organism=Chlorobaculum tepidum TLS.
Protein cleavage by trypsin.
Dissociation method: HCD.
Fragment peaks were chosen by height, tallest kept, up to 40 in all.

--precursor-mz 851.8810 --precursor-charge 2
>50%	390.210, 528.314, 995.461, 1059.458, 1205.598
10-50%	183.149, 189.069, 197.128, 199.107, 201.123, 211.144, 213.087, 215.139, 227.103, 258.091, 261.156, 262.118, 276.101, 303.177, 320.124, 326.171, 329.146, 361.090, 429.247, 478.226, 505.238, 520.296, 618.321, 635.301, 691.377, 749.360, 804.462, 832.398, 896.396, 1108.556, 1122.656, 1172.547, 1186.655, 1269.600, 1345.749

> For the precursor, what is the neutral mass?
Using (m/z − 1.00728) × 2, the mass is 1701.747 Da.

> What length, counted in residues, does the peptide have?
The peptide is 15 residues long.

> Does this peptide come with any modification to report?
Yes, the peptide carries oxidation on M8.

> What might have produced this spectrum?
{"DGFNPLYM[+15.9949]MLDSGAR": 0.98}

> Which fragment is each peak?
303.177 y3, 320.124 b3, 390.210 y4, 505.238 y5, 618.321 y6, 635.301 y11 2+, 749.360 y7, 832.398 y8-CH4SO, 896.396 y8, 995.461 y9-CH4SO, 1059.458 y9, 1172.547 y10, 1205.598 y11-CH4SO, 1269.600 y11

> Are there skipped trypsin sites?
There are none.

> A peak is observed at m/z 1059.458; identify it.
m/z 1059.458 is y9: the last 9 residues (YMMLDSGAR), charge 1+.